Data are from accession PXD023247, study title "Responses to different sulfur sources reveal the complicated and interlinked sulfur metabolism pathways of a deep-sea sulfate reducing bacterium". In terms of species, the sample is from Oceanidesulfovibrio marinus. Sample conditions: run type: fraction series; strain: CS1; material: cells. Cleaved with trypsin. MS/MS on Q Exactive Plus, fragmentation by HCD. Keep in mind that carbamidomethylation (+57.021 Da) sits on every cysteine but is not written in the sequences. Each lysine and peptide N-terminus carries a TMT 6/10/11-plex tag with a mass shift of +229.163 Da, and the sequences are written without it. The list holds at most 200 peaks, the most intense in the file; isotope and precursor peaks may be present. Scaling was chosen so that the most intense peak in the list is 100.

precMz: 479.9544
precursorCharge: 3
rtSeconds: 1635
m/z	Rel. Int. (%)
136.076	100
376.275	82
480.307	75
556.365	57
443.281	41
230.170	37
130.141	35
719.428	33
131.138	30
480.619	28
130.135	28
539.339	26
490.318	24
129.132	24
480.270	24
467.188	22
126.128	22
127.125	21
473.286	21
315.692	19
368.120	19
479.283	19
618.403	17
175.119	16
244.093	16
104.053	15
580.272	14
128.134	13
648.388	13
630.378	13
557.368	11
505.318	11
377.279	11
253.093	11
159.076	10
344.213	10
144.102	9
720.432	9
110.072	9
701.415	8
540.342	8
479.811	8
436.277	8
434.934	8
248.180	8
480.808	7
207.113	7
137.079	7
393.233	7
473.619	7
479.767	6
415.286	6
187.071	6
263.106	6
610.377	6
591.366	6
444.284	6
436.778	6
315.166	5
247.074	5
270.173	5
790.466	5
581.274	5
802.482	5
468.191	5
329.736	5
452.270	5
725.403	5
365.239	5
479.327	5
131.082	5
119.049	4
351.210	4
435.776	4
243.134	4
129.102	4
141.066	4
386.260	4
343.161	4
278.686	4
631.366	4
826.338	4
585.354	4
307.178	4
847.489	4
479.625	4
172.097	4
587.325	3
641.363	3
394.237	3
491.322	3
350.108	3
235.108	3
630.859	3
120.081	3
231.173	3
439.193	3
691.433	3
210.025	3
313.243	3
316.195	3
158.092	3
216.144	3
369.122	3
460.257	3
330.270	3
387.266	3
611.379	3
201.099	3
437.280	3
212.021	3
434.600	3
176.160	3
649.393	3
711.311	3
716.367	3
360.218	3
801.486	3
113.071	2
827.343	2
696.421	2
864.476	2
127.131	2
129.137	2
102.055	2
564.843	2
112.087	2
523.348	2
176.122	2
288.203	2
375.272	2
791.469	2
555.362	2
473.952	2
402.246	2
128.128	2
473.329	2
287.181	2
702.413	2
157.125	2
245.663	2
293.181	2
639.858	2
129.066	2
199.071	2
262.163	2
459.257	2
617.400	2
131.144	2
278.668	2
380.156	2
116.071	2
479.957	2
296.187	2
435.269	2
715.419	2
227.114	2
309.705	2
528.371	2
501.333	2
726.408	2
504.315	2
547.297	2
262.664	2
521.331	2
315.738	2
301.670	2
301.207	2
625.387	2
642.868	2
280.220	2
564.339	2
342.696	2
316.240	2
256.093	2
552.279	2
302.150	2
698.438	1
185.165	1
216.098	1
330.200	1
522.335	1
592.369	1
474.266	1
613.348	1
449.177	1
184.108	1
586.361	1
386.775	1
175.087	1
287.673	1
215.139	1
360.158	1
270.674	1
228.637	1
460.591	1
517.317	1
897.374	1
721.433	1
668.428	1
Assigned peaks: 126.128 is reporter, 127.125 is reporter, 127.131 is reporter, 128.128 is reporter, 128.134 is reporter, 129.066 is internal AG, 129.132 is reporter, 129.137 is reporter, 130.135 is reporter, 130.141 is reporter, 131.082 is internal GT-28, 131.138 is reporter, 131.144 is reporter, 136.076 is imm(Y), 137.079 is imm(Y) isotope, 141.066 is internal GT-18, 159.076 is internal GT, 207.113 is internal YA-28, 216.098 is internal TN, 230.170 is whole tag, 231.173 is whole tag isotope, 235.108 is internal YA, 245.663 is y2^2, 287.181 is y3-18^2, 287.673 is y3-17^2, 296.187 is y3^2, 315.692 is y4-18^2, 316.195 is y4-18^2 isotope, 344.213 is b1, 351.210 is y5-18^2, 360.218 is y5^2, 376.275 is y1, 377.279 is y1 isotope, 415.286 is a2, 443.281 is b2, 444.284 is b2 isotope, 479.957 is precursor^3, 490.318 is y2, 491.322 is y2 isotope, 528.371 is a3, 539.339 is b3-17, 540.342 is b3-17 isotope, 556.365 is b3, 557.368 is b3 isotope, 591.366 is y3, 592.369 is y3 isotope, 630.378 is y4-18, 631.366 is y4-17, 648.388 is y4, 649.393 is y4 isotope, 691.433 is a4, 701.415 is b4-18, 702.413 is b4-18 isotope, 719.428 is b4, 720.432 is b4 isotope, 721.433 is b4 2nd isotope, 790.466 is b5, 791.469 is b5 isotope, 847.489 is b6, 864.476 is y6-18
Leading candidate: NVLYAGTNK
Assignment confidence: 0.99
Other contenders: -
PTMs: only the fixed ones
Elemental formula: C59[13C]8H110N14[15N]2O18
Share of listed intensity explained: 54%
Cleavages seen: 8 of 8
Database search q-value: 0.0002
Neutral mass: 1436.841 Da
Order not shown by the fragments: none